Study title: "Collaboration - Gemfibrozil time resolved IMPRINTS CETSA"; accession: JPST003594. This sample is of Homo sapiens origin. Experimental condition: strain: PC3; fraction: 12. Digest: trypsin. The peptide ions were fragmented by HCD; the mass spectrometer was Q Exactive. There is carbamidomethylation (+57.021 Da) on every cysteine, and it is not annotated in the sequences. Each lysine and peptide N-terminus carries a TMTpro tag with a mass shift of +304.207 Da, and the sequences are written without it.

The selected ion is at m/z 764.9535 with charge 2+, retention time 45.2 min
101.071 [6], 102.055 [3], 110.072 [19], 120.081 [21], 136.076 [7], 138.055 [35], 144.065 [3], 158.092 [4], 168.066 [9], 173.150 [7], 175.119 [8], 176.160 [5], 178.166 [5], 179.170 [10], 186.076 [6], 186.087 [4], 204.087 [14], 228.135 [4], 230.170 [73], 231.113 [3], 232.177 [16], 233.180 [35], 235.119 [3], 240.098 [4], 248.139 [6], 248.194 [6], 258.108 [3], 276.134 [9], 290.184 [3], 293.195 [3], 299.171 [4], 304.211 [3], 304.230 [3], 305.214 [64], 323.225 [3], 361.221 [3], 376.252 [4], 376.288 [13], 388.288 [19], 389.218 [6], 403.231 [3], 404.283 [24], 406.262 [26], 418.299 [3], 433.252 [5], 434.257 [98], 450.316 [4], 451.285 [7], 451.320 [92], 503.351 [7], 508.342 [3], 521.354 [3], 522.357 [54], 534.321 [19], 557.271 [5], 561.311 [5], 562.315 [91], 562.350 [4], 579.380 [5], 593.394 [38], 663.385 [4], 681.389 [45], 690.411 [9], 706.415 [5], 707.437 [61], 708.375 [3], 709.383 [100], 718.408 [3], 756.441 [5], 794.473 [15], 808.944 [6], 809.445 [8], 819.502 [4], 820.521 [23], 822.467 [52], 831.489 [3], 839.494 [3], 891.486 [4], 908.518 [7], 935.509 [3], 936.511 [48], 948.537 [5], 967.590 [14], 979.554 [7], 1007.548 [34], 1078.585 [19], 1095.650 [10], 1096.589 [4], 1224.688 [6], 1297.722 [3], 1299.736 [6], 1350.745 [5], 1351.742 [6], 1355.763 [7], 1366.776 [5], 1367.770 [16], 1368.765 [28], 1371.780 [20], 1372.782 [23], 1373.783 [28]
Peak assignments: y1+ +K 451.320, y2+ +Q 579.380, y3+ +Q 707.437, y4+ +L 820.521, y5+ +F 967.590, y6+ +Q 1095.650, b1+ +E 434.257, b2+ +Q 562.315, b3+ +F 709.383, b4+ +L 822.467, b6+ +QQ 1078.585, y2-NH3+ 562.350, y3-NH3+ 690.411, a1+ 406.262, a2+ 534.321, a3+ 681.389, a4+ 794.473, precursor-NH3++ 756.441, internal QF-CO 248.139, internal QF 276.134, internal QFL 389.218, Q immonium 101.071, E immonium 102.055, F immonium 120.081, intact tag 305.214
Top candidate: EQFLQQK - 0.99
PTMs: only the fixed ones
Chemical formula: C57[13C]14H115N13[15N]4O19
Explained intensity: 50%
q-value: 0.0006
From protein: Golgin subfamily A member 3 (GOLGA3, Q08378)
Organism: Homo sapiens
Observed mass: 1527.892 Da
Stretches of unproven order: none